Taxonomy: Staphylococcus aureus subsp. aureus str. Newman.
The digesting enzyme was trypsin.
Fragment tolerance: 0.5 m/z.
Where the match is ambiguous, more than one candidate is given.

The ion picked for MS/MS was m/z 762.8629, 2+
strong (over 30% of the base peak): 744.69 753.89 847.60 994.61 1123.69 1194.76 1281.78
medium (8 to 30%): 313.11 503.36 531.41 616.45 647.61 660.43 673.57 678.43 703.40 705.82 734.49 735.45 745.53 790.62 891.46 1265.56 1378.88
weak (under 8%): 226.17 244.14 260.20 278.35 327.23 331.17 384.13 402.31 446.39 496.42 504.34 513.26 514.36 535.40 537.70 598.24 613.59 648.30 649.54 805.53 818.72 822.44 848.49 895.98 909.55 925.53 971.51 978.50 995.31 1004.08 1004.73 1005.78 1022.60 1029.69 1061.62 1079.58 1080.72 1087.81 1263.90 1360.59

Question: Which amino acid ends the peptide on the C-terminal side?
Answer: Lysine (K).

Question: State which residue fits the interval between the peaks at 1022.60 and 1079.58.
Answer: Subtraction gives 56.98, which matches the residue mass of glycine (G) (57.02).

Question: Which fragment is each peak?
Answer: 226.17 b2-H2O, 244.14 b2, 260.20 y2, 313.11 b3-H2O, 331.17 b3, 402.31 b4, 446.39 y4, 503.36 y5 or a5, 513.26 b5-H2O, 514.36 b5-NH3, 531.41 b5, 616.45 y6, 660.43 b6-H2O, 678.43 b6, 703.40 y7, 705.82 y14^2+, 735.45 b7, 753.89 parent-H2O^2+, 790.62 y8, 805.53 b8-NH3, 822.44 b8, 847.60 y9, 848.49 y9 iso1, 891.46 b9-H2O, 909.55 b9, 994.61 y10, 1022.60 b10, 1061.62 b11-H2O, 1079.58 b11, 1080.72 b11 iso1, 1123.69 y11, 1194.76 y12, 1263.90 y13-H2O, 1265.56 b13, 1281.78 y13, 1378.88 b14

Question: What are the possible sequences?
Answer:
1. NESAEFGSSIGGEIK (prob. 99%)

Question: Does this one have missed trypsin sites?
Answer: No.

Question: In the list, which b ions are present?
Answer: b2, b3, b4, b5, b6, b7, b8, b9, b10, b11, b13 and b14.

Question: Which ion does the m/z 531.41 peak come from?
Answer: Ion: b5. m/z: 531.41. Corresponds to the first 5 residues (NESAE), charge 1+.